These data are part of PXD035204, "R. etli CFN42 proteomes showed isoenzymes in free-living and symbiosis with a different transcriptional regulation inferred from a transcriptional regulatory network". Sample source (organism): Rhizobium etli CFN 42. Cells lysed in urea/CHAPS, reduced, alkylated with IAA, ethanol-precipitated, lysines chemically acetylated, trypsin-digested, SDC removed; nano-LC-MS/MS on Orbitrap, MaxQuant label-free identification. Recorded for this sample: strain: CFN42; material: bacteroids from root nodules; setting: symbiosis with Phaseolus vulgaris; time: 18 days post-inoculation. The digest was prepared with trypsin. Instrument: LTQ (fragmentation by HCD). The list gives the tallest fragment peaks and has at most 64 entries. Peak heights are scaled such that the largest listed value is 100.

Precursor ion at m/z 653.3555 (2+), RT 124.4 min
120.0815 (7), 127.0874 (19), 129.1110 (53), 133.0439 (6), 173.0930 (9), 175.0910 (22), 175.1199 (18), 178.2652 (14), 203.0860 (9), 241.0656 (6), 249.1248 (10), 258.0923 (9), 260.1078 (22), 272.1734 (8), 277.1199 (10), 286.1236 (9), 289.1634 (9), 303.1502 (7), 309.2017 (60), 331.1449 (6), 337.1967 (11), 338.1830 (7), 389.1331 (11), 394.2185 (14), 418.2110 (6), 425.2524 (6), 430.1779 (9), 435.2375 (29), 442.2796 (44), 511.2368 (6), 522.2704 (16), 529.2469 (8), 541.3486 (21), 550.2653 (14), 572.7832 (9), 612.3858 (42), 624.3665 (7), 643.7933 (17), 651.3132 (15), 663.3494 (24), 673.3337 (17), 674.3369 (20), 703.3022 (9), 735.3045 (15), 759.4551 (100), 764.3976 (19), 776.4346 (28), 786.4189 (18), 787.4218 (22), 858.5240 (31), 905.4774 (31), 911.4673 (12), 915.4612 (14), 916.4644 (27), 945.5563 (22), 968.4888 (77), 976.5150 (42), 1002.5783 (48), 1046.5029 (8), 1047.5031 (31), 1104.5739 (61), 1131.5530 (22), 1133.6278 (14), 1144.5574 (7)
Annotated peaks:
imm(F) 120.0815
b2 173.0930
y1 175.1199
b3-18 286.1236
y4-17 425.2524
b5-18 430.1779
y4 442.2796
b6-18 529.2469
y5 541.3486
y6 612.3858
y7 759.4551
y8 858.5240
y9 945.5563
y10 1002.5783
y11 1133.6278
Peptide: ATMGSVFAVPVAR [confident]
Precursor error: +4.1 ppm
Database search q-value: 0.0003
Source protein: rRNA methylase protein, TrmH family (spoU, Q2KD71)
Likely also present: AMGAAELLDYPR [z=2] - b2 203.0860, b3 260.1078, y2 272.1734, b4 331.1449, y3 435.2375, y4 550.2653, y5 663.3494, y6 776.4346, y7 905.4774, y8 976.5150, y10 1104.5739